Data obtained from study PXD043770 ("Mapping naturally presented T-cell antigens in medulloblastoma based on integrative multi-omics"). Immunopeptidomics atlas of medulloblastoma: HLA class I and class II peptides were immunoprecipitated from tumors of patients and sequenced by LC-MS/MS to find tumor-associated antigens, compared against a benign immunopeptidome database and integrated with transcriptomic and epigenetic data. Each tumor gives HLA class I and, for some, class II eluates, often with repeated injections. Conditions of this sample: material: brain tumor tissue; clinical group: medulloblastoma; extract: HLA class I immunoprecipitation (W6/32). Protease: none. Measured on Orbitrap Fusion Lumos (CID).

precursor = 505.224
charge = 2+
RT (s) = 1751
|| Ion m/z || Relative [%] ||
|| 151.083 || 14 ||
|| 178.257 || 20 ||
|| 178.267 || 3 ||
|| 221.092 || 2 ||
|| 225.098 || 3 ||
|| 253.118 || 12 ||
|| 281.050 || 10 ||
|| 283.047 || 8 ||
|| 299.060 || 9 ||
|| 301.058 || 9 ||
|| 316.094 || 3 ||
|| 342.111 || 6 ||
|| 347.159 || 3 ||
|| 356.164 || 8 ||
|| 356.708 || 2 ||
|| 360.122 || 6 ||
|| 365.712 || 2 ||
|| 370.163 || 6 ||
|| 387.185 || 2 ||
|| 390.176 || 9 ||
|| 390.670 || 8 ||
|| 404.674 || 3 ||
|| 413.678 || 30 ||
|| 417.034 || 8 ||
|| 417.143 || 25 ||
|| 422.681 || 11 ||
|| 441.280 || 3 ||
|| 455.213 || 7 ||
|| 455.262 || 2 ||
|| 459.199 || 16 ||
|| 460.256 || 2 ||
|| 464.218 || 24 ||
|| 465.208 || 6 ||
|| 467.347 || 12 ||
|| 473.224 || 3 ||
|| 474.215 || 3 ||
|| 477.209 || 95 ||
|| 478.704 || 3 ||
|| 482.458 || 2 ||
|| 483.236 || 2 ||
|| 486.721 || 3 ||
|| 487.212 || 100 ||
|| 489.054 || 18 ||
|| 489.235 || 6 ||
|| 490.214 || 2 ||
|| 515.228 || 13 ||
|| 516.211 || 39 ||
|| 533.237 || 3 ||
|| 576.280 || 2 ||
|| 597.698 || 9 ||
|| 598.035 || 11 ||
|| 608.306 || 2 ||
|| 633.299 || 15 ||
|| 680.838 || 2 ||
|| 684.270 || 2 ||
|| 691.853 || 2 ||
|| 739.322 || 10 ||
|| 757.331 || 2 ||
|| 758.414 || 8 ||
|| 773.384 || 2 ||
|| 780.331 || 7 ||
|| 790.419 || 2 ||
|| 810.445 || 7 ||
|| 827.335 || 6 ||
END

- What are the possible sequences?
  QTM[Oxidation]GVSHSF
How sure: firm, 99%

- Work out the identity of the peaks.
  internal SH 225.10
y2 253.12
b3-NH3 360.12
b7-H2O²⁺ 370.16
y3 390.18
y7²⁺ 390.67
b8-H2O²⁺ 413.68
b4-NH3 417.14
b8²⁺ 422.68
y4-H2O 459.20
parent-CH4SO²⁺ 473.22
y4 477.21
b5-H2O 515.23
b5-NH3 516.21
b5 533.24
y5 576.28
y6 633.30
b7-H2O 739.32
b7 757.33
y7 780.33
b8-NH3 827.34

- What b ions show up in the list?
  b5, b7 and b8.

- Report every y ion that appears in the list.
  y2, y3, y4, y5, y6 and y7.